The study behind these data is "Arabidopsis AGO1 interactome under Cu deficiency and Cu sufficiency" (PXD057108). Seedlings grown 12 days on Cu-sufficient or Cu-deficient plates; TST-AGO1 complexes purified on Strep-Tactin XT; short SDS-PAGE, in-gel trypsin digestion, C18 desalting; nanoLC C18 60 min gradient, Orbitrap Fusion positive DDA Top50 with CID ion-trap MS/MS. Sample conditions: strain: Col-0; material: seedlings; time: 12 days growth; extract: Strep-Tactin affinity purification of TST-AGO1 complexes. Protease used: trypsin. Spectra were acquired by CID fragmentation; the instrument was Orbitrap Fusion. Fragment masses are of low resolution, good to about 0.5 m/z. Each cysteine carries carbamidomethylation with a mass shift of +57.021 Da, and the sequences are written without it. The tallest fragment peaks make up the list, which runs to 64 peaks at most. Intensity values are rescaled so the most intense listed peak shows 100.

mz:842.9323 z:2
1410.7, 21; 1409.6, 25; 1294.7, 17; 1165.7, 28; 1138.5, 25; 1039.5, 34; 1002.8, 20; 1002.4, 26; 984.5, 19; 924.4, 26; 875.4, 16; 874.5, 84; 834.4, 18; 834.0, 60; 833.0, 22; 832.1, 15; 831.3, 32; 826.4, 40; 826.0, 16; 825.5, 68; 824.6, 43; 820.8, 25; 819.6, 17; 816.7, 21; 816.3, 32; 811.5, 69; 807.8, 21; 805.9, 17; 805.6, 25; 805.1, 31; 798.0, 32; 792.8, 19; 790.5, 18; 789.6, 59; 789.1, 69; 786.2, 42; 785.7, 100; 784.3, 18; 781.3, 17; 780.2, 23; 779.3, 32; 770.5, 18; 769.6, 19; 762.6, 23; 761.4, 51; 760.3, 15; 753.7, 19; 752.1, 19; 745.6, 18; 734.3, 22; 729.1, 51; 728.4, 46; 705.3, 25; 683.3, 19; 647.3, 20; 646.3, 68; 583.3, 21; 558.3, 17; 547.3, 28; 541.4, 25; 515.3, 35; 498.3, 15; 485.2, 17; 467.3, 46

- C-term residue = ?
  K (lysine).

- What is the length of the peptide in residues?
  Residues: 14.

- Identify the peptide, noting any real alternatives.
  FKDEYKIDVSQNAK 0.99

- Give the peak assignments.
  547.3 is y5, 583.3 is y10++, 646.3 is y6, 647.3 is y6 M+1, 683.3 is b5, 705.3 is y12++, 734.3 is b12++, 761.4 is y7, 762.6 is y7 M+1, 769.6 is y13++, 811.5 is b6, 834.0 is parent-H2O++, 874.5 is y8, 875.4 is y8 M+1, 924.4 is b7, 984.5 is y9-H2O, 1002.4 is y9, 1039.5 is b8, 1138.5 is b9, 1165.7 is y10, 1294.7 is y11, 1409.6 is y12, 1410.7 is y12 M+1